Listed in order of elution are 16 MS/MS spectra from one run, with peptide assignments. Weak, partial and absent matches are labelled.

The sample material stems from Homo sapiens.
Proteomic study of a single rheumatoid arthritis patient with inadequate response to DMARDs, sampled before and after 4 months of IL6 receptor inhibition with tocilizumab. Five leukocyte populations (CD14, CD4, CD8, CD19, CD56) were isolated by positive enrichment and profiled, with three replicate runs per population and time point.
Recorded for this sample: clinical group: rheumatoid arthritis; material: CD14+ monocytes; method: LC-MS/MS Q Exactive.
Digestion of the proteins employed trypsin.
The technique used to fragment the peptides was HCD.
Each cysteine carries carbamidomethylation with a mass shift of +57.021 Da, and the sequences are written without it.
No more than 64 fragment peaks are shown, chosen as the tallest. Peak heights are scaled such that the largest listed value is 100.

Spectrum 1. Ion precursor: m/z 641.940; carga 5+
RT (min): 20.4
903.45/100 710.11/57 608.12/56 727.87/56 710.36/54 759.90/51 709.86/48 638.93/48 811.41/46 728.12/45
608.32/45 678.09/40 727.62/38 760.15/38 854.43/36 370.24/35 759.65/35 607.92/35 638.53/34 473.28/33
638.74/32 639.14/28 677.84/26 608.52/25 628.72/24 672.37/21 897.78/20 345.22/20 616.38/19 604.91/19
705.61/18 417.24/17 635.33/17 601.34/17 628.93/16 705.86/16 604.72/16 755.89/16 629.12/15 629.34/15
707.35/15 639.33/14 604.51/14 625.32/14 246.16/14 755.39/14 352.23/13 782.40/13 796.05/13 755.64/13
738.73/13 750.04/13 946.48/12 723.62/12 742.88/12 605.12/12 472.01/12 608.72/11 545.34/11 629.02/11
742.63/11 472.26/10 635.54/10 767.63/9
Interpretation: GLKAKFESMAEEKRKREEEEKAQQVAR (highly likely, 90%)
Modified residues: none | Monoisotopic mass: 3204.6673 Da | Source protein: Hematopoietic lineage cell-specific protein (HCLS1, P14317)
Annotated peaks:
246.16  y2
345.22  y3
352.23  b4-H2O
370.24  b4
473.28  y4
601.34  y5
607.92  y25^5
608.12  y25^5 iso1
608.32  y25^5 iso2
608.52  y25^5 iso3
629.02  y15^3
638.53  prec-NH3^5
638.74  prec-NH3^5 iso1
638.93  prec-NH3^5 iso2
639.14  prec-NH3^5 iso3
672.37  y6
727.87  y12-H2O^2
738.73  y18^3
782.40  y19^3
811.41  y20^3
854.43  y21^3
903.45  y22^3

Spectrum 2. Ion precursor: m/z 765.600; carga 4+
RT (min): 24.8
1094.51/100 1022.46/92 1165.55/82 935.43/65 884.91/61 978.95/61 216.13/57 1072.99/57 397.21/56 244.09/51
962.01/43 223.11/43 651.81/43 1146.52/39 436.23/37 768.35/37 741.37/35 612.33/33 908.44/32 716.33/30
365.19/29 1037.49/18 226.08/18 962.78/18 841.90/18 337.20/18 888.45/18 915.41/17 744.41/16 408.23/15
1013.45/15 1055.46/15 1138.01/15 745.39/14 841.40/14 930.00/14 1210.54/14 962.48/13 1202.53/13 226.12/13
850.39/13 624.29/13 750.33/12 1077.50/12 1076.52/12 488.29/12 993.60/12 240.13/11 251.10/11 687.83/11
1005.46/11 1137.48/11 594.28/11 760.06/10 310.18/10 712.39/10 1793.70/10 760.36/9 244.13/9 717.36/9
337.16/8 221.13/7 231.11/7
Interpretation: SSSYSKQFTSSTSYNRGDSTFESKSYK (almost certain, 99%)
Modified residues: none | Monoisotopic mass: 3058.3792 Da | Source protein: Fibrinogen alpha chain (FGA, P02671)
Annotated peaks:
216.13  int SK
223.11  int SY-CO
244.09  b3-H2O
251.10  int SY
310.18  y2
397.21  y3
612.33  y5
741.37  y6
750.33  b7-H2O
768.35  b7
841.40  y14^2
841.90  y14^2 iso1
884.91  y15^2
888.45  y7
915.41  b8
935.43  y16^2
978.95  y17^2
1013.45  y18-H2O^2
1022.46  y18^2
1072.99  y19^2
1076.52  y9
1138.01  y20-NH3^2
1146.52  y20^2
1210.54  y21^2

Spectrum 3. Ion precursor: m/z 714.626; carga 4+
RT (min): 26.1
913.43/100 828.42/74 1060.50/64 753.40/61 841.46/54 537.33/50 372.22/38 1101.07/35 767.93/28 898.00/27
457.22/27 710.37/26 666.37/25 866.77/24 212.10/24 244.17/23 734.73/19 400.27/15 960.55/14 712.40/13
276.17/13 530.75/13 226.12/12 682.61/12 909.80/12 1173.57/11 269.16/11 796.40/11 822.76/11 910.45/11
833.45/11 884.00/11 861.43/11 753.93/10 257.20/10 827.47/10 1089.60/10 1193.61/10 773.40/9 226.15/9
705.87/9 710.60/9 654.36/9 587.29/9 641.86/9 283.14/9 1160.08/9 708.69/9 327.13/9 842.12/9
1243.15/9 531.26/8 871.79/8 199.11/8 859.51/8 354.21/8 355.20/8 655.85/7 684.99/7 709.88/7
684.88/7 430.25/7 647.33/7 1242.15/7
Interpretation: KKDPNAPKRPPSAFFLFCSEHRPK as its M+1 isotope (highly likely, 90%)
Modified residues: only the fixed ones | Monoisotopic mass: 2853.4861 Da | Source protein: High mobility group protein B2 (HMGB2, P26583)
Annotated peaks:
212.10  int PN
226.15  y2-H2O
244.17  y2
257.20  b2
269.16  y4^2
283.14  int PNA
327.13  int DPN
354.21  b3-H2O
355.20  b3-NH3
372.22  b3
400.27  y3
457.22  y7^2
530.75  y8^2
537.33  y4
587.29  y9^2
654.36  b6
666.37  y5
709.88  prec-H2O^4
753.40  y6
767.93  b14^2
773.40  b20^3
828.42  y21^3
841.46  b15^2
866.77  y22^3
898.00  b16^2
910.45  y15^2
913.43  y7
1060.50  y8
1101.07  y18^2
1173.57  y9
1193.61  y20^2
1242.15  y21^2

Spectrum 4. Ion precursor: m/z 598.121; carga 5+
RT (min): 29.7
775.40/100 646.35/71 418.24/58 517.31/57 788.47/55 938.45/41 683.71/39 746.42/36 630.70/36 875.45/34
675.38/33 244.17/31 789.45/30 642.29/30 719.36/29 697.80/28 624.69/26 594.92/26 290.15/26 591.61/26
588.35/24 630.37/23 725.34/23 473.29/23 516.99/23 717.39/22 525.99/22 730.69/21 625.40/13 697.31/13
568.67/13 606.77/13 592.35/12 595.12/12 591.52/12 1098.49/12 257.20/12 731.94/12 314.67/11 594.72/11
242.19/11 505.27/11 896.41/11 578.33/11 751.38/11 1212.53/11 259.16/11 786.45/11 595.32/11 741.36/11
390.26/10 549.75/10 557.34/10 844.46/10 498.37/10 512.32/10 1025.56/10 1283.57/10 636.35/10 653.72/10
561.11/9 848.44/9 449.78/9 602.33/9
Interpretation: DAIKKKLTGIKHELQANCYEEVKDR (almost certain, 99%)
Modified residues: only the fixed ones | Monoisotopic mass: 2985.5706 Da | Source protein: Cofilin-1 (CFL1, P23528)
Annotated peaks:
242.19  int IK
257.20  int KK
259.16  y4^2
290.15  y2
314.67  y5-H2O^2
390.26  b7-H2O^2
418.24  y3
449.78  b8^2
517.31  y4
525.99  b14^3
549.75  y8^2
568.67  b15^3
592.35  b16^3
594.72  prec-NH3^5
594.92  prec-NH3^5 iso1
595.12  prec-NH3^5 iso2
595.32  prec-NH3^5 iso3
606.77  y9^2
630.37  b17^3
630.70  b17^3 iso1
642.29  y10^2
646.35  y5
683.71  b18^3
697.31  y11-H2O^2
697.80  y11-NH3^2
730.69  y18^3
731.94  b13^2
775.40  y6
788.47  b14^2
938.45  y7
1098.49  y8
1212.53  y9
1283.57  y10

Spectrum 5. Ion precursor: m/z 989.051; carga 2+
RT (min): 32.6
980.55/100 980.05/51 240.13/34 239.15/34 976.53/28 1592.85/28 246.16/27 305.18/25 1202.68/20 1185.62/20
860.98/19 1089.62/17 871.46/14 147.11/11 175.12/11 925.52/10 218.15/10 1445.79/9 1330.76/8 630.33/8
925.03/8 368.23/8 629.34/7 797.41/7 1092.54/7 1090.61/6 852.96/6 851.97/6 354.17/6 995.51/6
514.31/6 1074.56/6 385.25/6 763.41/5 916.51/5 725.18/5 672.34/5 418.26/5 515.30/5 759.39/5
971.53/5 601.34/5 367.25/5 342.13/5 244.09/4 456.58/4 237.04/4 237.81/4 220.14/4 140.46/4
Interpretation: QKKFDQLLAEEKTISAK (almost certain, 99%)
Modified residues: none | Monoisotopic mass: 1976.0942 Da | Source protein: Myosin-9 (MYH9, P35579)
Annotated peaks:
147.11  y1
218.15  y2
239.15  b2-H2O
240.13  b2-NH3
244.09  int DQ
305.18  y3
367.25  b3-H2O
368.23  b3-NH3
385.25  b3
418.26  y4
514.31  b4-H2O
515.30  b4-NH3
601.34  b10^2
629.34  b5-H2O
630.33  b5-NH3
851.97  y15-H2O^2
860.98  y15^2
871.46  b7-NH3
916.51  y16-NH3^2
925.03  y16^2
976.53  y9
980.05  prec-H2O^2
980.55  prec-NH3^2
1089.62  y10
1202.68  y11
1330.76  y12
1445.79  y13
1592.85  y14

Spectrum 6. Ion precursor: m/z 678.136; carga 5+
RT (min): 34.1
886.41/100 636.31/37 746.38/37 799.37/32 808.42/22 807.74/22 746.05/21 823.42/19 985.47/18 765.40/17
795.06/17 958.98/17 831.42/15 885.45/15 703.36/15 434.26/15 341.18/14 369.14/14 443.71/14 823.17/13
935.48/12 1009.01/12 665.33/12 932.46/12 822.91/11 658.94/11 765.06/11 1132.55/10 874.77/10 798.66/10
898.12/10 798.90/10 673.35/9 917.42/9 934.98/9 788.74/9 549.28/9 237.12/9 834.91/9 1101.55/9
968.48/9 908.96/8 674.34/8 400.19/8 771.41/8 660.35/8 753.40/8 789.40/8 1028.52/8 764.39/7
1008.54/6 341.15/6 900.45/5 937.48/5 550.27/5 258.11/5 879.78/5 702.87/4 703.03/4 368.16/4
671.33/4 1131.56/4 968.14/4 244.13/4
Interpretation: QAGEVTYADAHKGRKNEGVIEFVSYSDMKR as its M+1 isotope (about even, 60%); else Q[Deamidated]AGEVTYADAHKGRKNEGVIEFVSYSDMKR (less likely, 20%); else QAGEVTYADAHKGRKN[Deamidated]EGVIEFVSYSDMKR (less likely, 10%)
Source protein: Serine/arginine-rich splicing factor 4 (SRSF4, Q08170)
Annotated peaks under the best match:
258.11  int AGE
368.16  b4-H2O
369.14  b4-NH3
400.19  y6^2
434.26  y3
443.71  y7^2
549.28  y4
636.31  y5
671.33  b19^3
674.34  prec-H2O^5
799.37  y6
879.78  y23^3
886.41  y7
985.47  y8
1132.55  y9

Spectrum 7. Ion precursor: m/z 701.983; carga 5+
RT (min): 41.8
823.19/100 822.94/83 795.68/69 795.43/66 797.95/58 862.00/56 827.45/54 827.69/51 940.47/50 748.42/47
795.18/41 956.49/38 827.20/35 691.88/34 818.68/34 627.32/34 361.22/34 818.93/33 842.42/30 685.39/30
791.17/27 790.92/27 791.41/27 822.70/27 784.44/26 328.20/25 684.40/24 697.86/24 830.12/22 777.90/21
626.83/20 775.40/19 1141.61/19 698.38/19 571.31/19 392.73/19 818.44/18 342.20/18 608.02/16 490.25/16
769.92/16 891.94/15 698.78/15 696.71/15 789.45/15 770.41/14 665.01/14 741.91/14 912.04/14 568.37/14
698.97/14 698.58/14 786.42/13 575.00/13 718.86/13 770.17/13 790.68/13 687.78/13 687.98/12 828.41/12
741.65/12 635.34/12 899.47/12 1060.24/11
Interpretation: AKQTLENERGELANEVKVLLQGKGDSEHKRK as its M+1 isotope (highly likely, 90%)
Modified residues: none | Monoisotopic mass: 3503.8808 Da | Source protein: Myosin-9 (MYH9, P35579)
Annotated peaks:
328.20  b3
392.73  y6^2
568.37  y4
571.31  y10^2
575.00  y15^3
608.02  y16^3
626.83  y11-NH3^2
635.34  y11^2
691.88  y12^2
698.38  prec-NH3^5
698.58  prec-NH3^5 iso1
698.78  prec-NH3^5 iso2
698.97  prec-NH3^5 iso3
748.42  y13^2
777.90  b14^2
784.44  y6
789.45  y14-NH3^2
797.95  y14^2
842.42  b15^2
862.00  y15^2
891.94  b16^2
899.47  y7
956.49  y8
1141.61  y10

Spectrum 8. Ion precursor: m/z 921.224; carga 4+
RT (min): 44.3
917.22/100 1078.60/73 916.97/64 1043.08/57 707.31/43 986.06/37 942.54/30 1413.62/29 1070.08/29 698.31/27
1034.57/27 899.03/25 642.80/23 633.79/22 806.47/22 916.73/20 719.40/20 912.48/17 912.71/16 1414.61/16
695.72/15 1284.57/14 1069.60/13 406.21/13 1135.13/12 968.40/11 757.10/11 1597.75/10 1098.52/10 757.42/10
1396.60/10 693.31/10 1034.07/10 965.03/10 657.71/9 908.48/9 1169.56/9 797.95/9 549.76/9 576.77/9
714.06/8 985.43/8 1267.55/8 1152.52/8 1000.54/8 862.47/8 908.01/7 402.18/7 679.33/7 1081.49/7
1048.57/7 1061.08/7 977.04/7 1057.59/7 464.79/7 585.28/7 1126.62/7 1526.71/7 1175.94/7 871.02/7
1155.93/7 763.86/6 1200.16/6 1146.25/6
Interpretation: QAQQERDELADEIANSSGKGALALEEKRRLEAR (highly likely, 90%)
Modified residues: none | Monoisotopic mass: 3680.8830 Da | Source protein: Myosin-9 (MYH9, P35579)
Annotated peaks:
464.79  y7^2
549.76  b9^2
576.77  b10-NH3^2
585.28  b10^2
633.79  b11-H2O^2
642.80  b11^2
657.71  y18^3
695.72  y19^3
698.31  b12-H2O^2
707.31  b12^2
719.40  y20^3
757.10  y21^3
763.86  b13^2
797.95  y14-NH3^2
806.47  y14^2
899.03  y16^2
916.73  prec-H2O^4
916.97  prec-NH3^4
917.22  prec-NH3^4 iso1
942.54  y17^2
968.40  b8-NH3
977.04  y18-H2O^2
985.43  b8
986.06  y18^2
1034.07  y19-H2O^2
1034.57  y19-NH3^2
1043.08  y19^2
1069.60  y20-H2O^2
1070.08  y20-NH3^2
1078.60  y20^2
1081.49  b9-NH3
1098.52  b9
1126.62  y21-NH3^2
1135.13  y21^2
1146.25  b31^3
1152.52  b10-NH3
1169.56  b10
1267.55  b11-NH3
1284.57  b11
1396.60  b12-NH3
1413.62  b12
1526.71  b13
1597.75  b14

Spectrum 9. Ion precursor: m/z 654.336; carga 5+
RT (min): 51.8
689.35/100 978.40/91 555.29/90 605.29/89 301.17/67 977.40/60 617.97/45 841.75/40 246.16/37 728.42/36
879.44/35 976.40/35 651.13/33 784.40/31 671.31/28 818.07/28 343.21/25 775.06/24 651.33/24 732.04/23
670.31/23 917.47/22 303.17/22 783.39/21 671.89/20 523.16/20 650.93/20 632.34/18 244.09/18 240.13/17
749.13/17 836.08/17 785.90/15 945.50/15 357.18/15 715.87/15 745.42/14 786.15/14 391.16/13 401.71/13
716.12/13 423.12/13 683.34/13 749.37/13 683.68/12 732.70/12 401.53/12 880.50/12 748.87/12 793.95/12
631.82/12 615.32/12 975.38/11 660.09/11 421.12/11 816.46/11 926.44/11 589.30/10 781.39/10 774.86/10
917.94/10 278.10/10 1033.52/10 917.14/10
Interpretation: KFDQLLAEEKTISAKYAEERDRAEAEAR (highly likely, 90%)
Modified residues: none | Monoisotopic mass: 3266.6531 Da | Source protein: Myosin-9 (MYH9, P35579)
Annotated peaks:
246.16  y2
357.18  int DQL
391.16  int FDQ
401.53  y10^3
401.71  y7^2
615.32  b5-NH3
617.97  y16^3
632.34  b5
650.93  prec-NH3^5
651.13  prec-NH3^5 iso1
651.33  prec-NH3^5 iso2
689.35  y18^3
732.04  y19^3
745.42  b6
774.86  y13-NH3^2
775.06  y20^3
816.46  b7
818.07  y21^3
841.75  y22^3
879.44  y23^3
917.14  y24^3
917.47  y24^3 iso1
917.94  y16-NH3^2
926.44  y16^2
945.50  b8
1033.52  y18^2

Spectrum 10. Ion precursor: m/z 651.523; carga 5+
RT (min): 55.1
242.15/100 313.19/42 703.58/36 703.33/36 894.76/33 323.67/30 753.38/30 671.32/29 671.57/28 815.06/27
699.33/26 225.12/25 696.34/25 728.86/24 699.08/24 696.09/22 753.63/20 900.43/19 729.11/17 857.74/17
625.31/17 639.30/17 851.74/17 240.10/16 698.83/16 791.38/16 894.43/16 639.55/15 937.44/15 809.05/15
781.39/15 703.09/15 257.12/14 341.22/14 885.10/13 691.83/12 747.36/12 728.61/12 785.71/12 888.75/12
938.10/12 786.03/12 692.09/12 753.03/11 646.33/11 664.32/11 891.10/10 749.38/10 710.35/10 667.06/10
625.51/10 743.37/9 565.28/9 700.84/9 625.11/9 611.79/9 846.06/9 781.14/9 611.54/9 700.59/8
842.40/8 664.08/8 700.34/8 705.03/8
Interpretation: IQALQQQADEAEDRAQGLQRELDGERER as its M+1 isotope (more likely than not, 65%); else IQALQQ[Deamidated]QADEAEDRAQGLQRELDGERER (less likely, 5%); else IQALQQQ[Deamidated]ADEAEDRAQGLQRELDGERER (less likely, 5%); else IQALQ[Deamidated]QQADEAEDRAQGLQRELDGERER (less likely, 5%); else something else (less likely, 20%)
Annotated peaks under the best match:
225.12  b2-NH3
242.15  b2
257.12  int AQG
313.19  b3
323.67  y5^2
646.33  y5
753.03  y19^3
791.38  y20^3
815.06  y21^3
857.74  y22^3
900.43  y23^3

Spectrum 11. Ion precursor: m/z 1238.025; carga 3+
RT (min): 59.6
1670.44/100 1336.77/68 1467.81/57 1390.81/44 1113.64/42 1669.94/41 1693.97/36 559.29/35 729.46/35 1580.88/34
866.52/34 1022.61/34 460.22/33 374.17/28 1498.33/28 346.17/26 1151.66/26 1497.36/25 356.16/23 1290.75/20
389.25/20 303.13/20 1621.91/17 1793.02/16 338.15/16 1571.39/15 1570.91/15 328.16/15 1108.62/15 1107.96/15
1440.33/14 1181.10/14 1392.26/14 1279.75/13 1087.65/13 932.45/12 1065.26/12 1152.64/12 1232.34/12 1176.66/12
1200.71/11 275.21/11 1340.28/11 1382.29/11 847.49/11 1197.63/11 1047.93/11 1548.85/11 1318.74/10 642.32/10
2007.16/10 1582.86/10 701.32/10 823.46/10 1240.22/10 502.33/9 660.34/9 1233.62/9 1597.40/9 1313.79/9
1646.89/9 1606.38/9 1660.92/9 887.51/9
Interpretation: STGGAPTFNVTVTKTDKTLVLLMGKEGVHGGLINKK (almost certain, 99%)
Modified residues: none | Monoisotopic mass: 3711.0393 Da | Source protein: Profilin-1 (PFN1, P07737)
Annotated peaks:
275.21  y2
303.13  b4
346.17  a5
356.16  b5-H2O
374.17  b5
389.25  y3
460.22  int PTFN
502.33  y4
559.29  int PTFNV
660.34  int PTFNVT
701.32  b8-H2O
729.46  y7
847.49  y16^2
866.52  y8
932.45  b10
1022.61  y10
1151.66  y11
1232.34  prec-NH3^3
1233.62  b13
1240.22  y23^2
1279.75  y12
1290.75  y24^2
1318.74  y13-H2O
1336.77  y13
1340.28  y25^2
1382.29  y26-NH3^2
1390.81  y26^2
1440.33  y27^2
1467.81  y14
1497.36  y28^2
1580.88  y15
1660.92  y31-H2O^2
1669.94  y31^2
1670.44  y31^2 iso1
1693.97  y16
1793.02  y17
2007.16  y19

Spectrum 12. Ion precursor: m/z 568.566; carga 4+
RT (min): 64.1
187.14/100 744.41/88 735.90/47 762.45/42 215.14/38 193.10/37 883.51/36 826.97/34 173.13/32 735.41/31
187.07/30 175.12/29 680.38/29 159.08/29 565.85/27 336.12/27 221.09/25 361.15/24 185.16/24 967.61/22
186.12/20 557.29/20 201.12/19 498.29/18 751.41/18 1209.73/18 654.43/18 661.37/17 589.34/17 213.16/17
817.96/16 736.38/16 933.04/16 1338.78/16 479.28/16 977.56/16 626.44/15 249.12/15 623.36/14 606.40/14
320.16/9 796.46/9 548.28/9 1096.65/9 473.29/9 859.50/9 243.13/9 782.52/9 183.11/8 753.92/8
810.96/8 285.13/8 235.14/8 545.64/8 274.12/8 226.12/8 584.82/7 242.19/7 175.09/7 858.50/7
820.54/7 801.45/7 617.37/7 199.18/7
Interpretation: ADGYVLEGKELEFYLRKIK (almost certain, 99%)
Modified residues: none | Monoisotopic mass: 2270.2311 Da | Source protein: Small ribosomal subunit protein eS8 (RPS8, P62241)
Annotated peaks:
159.08  a2
187.07  b2
242.19  y2-H2O
320.16  int GYV
336.12  int DGY
589.34  y14^3
762.45  y12^2
817.96  y13-H2O^2
820.54  y6
826.97  y13^2
883.51  y14^2
933.04  y15^2
967.61  y7
1096.65  y8
1209.73  y9
1338.78  y10

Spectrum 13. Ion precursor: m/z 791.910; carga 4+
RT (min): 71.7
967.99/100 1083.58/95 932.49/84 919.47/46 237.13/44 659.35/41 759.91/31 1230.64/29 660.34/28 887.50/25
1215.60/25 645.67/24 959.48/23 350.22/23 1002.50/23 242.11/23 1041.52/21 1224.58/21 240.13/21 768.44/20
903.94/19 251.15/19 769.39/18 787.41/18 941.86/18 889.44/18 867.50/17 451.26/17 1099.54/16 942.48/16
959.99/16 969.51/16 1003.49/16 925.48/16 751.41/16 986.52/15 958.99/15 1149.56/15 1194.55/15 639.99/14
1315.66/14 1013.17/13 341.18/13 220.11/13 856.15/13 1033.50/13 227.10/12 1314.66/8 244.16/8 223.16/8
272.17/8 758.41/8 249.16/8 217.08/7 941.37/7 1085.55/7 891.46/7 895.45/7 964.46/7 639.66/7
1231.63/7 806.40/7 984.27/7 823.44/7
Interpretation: [Acetyl]-AQVLRGTVTDFPGFDERADAETLRKAMK (highly likely, 90%)
Modified residues: acetylation on the N-terminus | Monoisotopic mass: 3163.6084 Da | Source protein: Annexin A5 (ANXA5, P08758)
Annotated peaks:
242.11  b2
341.18  b3
645.67  y17^3
751.41  b7-NH3
759.91  y13^2
768.44  b7
787.41  prec-H2O^4
867.50  b8
919.47  y16^2
958.99  y17-H2O^2
959.48  y17-NH3^2
967.99  y17^2
1041.52  y18^2
1083.58  b10
1149.56  y20^2
1230.64  b11

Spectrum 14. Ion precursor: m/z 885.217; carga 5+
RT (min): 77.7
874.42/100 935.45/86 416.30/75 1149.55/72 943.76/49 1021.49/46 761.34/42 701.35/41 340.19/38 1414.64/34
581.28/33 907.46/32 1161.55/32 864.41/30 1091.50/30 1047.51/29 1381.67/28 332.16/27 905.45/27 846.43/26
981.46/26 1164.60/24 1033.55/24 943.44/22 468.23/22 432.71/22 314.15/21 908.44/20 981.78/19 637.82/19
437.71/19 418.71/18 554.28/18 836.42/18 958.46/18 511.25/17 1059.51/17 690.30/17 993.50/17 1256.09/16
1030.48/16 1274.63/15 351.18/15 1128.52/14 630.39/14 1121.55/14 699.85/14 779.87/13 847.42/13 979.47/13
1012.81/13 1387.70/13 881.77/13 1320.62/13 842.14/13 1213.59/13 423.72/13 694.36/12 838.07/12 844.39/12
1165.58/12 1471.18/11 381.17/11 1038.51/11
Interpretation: FRCPEALFQPSFLGMESCGIHETTFNSIMKCDVDIRK as its M+1 isotope (highly likely, 90%)
Modified residues: only the fixed ones | Monoisotopic mass: 4420.0571 Da
Annotated peaks:
314.15  int PSF-H2O
332.16  int PSF
381.17  b6^2
416.30  y3
437.71  b7^2
511.25  b8^2
630.39  y5
690.30  b5
761.34  b6
846.43  a7
874.42  b7
905.45  y7
943.44  y24^3
981.78  b25^3
993.50  a8
1021.49  b8
1033.55  y8
1038.51  y17-H2O^2
1047.51  y17^2
1091.50  y28^3
1121.55  a9
1149.55  b9
1164.60  y9
1256.09  y21^2
1320.62  y22^2
1414.64  y24^2
1471.18  y25^2

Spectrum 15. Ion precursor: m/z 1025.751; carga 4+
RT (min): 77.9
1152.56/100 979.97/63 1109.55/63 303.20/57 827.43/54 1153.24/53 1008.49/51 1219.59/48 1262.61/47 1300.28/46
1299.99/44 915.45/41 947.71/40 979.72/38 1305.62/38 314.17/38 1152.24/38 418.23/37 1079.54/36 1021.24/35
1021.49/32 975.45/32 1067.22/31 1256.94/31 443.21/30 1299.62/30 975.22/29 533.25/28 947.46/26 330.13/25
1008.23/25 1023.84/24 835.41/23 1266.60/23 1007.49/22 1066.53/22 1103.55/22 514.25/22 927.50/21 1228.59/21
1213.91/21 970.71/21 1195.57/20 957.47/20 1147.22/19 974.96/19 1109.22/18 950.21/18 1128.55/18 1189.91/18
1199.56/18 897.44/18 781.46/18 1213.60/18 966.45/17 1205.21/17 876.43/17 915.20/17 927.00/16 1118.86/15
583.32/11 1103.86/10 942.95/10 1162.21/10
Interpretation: ALEEAMEQKAELERLNKQFRTEMEDLMSSKDDVGK as its M+1 isotope (highly likely, 85%); else something else (less likely, 15%)
Modified residues: none | Monoisotopic mass: 4097.9708 Da | Source protein: Myosin-9 (MYH9, P35579)
Annotated peaks:
303.20  y3
314.17  b3
330.13  int EEA
418.23  y4
443.21  b4
514.25  b5
533.25  y5
835.41  y8
876.43  y22^3
966.45  y9
1007.49  b25^3
1021.24  prec-NH3^4
1021.49  prec-NH3^4 iso1
1023.84  y26^3
1066.53  y27^3
1079.54  y10
1109.22  y28^3
1109.55  y28^3 iso1
1152.24  y29^3
1152.56  y29^3 iso1
1219.59  y31^3
1262.61  y32^3
1305.62  y33^3

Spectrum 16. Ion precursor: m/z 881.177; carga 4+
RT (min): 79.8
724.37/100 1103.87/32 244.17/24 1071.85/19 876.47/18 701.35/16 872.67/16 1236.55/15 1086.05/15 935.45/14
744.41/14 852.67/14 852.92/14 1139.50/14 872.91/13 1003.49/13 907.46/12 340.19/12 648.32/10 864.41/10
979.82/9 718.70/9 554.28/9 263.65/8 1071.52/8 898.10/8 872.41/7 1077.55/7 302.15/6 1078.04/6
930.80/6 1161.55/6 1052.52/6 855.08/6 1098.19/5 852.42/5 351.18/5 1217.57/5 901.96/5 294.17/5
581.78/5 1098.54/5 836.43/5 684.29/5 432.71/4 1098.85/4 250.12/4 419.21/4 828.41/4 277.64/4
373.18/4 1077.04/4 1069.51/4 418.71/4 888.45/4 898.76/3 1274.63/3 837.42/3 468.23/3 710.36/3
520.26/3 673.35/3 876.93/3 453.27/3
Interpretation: NPPGFAFVEFEDPRDAEDAVRGLDGKVICGSR as its M+1 isotope (highly likely, 85%); else something else (less likely, 15%)
Modified residues: only the fixed ones | Monoisotopic mass: 3519.6841 Da | Source protein: Serine/arginine-rich splicing factor 7 (SRSF7, Q16629)
Annotated peaks:
302.15  y3-NH3
520.26  int PGFAF
673.35  y6-H2O
724.37  y20^3
744.41  y14^2
852.42  y31^4
852.67  y31^4 iso1
852.92  y31^4 iso2
876.47  y8
901.96  y17^2
930.80  y25^3
979.82  y26^3
1003.49  y27^3
1052.52  y28^3
1071.52  y29^3
1077.04  y20-H2O^2
1077.55  y20-NH3^2
1086.05  y20^2
1103.87  y30^3
1217.57  b11-H2O